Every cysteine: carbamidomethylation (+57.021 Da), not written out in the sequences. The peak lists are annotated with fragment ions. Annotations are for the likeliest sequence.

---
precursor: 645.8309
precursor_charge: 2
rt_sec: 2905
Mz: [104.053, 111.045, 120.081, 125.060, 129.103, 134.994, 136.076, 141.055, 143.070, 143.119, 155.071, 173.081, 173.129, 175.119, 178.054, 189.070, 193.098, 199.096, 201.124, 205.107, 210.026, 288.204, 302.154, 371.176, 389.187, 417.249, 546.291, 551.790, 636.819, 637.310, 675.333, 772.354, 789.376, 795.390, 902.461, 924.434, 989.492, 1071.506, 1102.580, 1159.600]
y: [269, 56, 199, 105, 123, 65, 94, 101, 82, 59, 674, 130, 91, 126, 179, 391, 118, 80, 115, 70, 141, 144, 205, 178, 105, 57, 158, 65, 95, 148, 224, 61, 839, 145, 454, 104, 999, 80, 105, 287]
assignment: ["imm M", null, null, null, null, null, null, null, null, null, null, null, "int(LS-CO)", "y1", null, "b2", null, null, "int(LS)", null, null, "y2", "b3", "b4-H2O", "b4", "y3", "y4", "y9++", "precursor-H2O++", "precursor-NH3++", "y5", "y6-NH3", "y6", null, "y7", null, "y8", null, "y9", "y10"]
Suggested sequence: MGLSLNEEEIR (very high, 99%)
PTMs: none
Mass error: +14.5 ppm
Share of listed intensity explained: 66%
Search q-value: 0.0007
Protein match: Syntenin-1 (SDCBP, O00560)
Protein positions: 57-67
Observed mass: 1289.647 Da

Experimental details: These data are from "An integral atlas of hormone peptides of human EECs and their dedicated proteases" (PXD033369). Sample origin: Homo sapiens. Experimental condition: genotype: PCSK1 knockout. The proteins were cleaved with trypsin. Mass spectrometer: Orbitrap Exploris 480.